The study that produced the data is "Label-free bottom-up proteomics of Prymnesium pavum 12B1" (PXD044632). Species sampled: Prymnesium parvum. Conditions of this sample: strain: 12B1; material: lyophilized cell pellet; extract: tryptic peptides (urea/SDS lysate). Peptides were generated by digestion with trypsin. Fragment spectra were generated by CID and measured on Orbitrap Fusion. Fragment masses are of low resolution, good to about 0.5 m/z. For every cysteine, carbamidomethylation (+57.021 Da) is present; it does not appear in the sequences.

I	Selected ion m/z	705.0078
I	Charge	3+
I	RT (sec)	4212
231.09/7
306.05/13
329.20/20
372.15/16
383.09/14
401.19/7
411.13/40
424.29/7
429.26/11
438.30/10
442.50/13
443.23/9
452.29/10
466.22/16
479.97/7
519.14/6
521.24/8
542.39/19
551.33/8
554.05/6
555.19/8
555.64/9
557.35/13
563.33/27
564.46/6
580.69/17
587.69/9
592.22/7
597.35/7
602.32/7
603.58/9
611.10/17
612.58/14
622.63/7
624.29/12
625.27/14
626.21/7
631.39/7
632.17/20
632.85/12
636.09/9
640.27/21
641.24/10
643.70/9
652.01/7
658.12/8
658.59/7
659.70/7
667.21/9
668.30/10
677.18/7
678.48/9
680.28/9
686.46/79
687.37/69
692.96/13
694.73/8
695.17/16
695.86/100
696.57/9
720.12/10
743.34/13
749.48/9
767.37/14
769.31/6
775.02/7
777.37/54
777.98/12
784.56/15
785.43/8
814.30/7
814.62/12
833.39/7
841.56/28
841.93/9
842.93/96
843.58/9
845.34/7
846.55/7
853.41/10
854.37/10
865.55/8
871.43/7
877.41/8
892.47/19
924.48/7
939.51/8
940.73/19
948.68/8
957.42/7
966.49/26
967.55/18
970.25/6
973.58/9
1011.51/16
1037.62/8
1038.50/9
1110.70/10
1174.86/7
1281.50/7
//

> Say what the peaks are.
842.93 y17++; 686.46 y7; 777.37 y16++; 411.13 b4-H2O; 563.33 y12++ or b10++; 892.47 y18++; 743.34 y8; 814.62 y9; 429.26 b4; 668.30 y7-H2O; 720.12 y15++; 948.68 b19++; 401.19 a4; 871.43 b8-H2O; 1281.50 b12-H2O

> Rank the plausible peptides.
ESLVMDDVVHSSAGPQSGVAK (confident)

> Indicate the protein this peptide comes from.
Rab-GAP TBC domain-containing protein (AB1Y20_022268, A0AB34JGK5), residues 1367 to 1387.